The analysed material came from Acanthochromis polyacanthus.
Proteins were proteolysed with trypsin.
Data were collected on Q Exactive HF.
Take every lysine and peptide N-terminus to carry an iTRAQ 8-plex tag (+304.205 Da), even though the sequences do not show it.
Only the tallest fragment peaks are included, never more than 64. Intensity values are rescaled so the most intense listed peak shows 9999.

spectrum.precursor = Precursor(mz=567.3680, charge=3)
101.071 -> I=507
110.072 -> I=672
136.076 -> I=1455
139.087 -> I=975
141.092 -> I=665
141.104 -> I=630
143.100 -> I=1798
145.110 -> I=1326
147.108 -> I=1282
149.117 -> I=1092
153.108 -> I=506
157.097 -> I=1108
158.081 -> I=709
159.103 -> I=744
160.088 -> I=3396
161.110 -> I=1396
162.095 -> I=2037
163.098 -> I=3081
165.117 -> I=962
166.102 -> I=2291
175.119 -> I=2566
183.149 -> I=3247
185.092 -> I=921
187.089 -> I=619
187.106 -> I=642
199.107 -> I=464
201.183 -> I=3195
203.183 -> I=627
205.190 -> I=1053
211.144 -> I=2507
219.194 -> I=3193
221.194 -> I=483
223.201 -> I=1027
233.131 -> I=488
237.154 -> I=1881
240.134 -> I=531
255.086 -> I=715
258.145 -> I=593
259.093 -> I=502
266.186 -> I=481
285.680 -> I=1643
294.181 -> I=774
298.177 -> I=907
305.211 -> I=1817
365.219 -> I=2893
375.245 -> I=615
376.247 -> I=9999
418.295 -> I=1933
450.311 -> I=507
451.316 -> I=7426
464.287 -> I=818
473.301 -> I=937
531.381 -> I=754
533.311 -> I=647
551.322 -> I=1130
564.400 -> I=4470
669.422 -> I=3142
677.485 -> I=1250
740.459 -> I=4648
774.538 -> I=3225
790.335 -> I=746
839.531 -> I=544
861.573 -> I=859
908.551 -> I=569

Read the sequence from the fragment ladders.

The precursor has m/z 567.3680 and charge 3+, which gives a neutral mass of 1699.082 Da.

y ions read from the C-terminal end; the starting point is water plus a proton (19.018):
y1 451.316: +432.298 = K(+304.21)
y2 564.400: +113.084 = L/I
y3 677.485: +113.085 = L/I
y4 774.538: +97.053 = P
y5 861.573: +87.035 = S
From the final y ion to the full peptide (MH+): 838.52 = an unread stretch

The b ions, taken from the N-terminus, build up from a proton (1.007):
b1 376.247: +375.240 = A with the terminal +304.21
b2 473.301: +97.054 = P
b4 669.422: +196.121 = perhaps P + V (order unknown)
b5 740.459: +71.037 = A
b6 839.531: +99.072 = V

That gives AP[gap 196.121]AVSPLLK; these steps do not settle the rest. L stands for leucine or isoleucine, which have the same mass.

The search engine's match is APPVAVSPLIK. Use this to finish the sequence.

196.121 = PV (calculated 196.121)
The peptide's calculated mass is 1699.086 Da.

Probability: 99%
Matched peaks:
m/z 240.13: internal AVS-H2O
m/z 258.15: internal AVS
m/z 294.18: internal PPV
m/z 298.18: internal SPL
m/z 305.21: tag ion
m/z 365.22: internal PPVA
m/z 376.25: b1
m/z 451.32: y1
m/z 464.29: internal PPVAV
m/z 473.30: b2
m/z 551.32: internal PPVAVS
m/z 564.40: y2
m/z 669.42: b4
m/z 677.49: y3
m/z 740.46: b5
m/z 774.54: y4
m/z 839.53: b6
m/z 861.57: y5
m/z 908.55: b7-H2O